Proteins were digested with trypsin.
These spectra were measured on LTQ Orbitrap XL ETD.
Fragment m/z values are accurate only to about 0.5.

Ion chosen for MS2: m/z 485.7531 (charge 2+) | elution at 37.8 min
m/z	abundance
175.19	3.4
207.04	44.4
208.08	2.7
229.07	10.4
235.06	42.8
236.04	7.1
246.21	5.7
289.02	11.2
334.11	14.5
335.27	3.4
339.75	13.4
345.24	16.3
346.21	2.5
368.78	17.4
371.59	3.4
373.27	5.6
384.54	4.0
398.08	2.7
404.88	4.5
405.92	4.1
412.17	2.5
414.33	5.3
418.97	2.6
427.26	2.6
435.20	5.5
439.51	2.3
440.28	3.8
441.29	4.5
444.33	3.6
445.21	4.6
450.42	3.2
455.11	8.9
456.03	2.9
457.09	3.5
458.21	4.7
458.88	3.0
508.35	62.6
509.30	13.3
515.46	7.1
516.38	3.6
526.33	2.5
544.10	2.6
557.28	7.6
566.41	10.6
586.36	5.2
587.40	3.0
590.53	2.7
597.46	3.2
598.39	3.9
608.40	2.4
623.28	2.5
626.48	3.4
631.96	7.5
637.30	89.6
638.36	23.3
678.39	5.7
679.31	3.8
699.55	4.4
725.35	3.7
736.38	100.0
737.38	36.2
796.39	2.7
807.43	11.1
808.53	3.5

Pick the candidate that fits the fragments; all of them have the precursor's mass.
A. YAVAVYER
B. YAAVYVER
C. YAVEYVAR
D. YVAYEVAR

Answer: C

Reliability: 99%
Ion assignments:
- y1, 175.19
- a2, 207.04
- y2-NH3, 229.07
- b2, 235.06
- y2, 246.21
- b3, 334.11
- y3, 345.24
- y6^2+, 368.78
- a4, 435.20
- b4-H2O, 445.21
- y4, 508.35
- y4 isotope, 509.30
- y5, 637.30
- y5 isotope, 638.36
- b6, 725.35
- y6, 736.38
- y6 isotope, 737.38
- b7, 796.39
- y7, 807.43
- y7 isotope, 808.53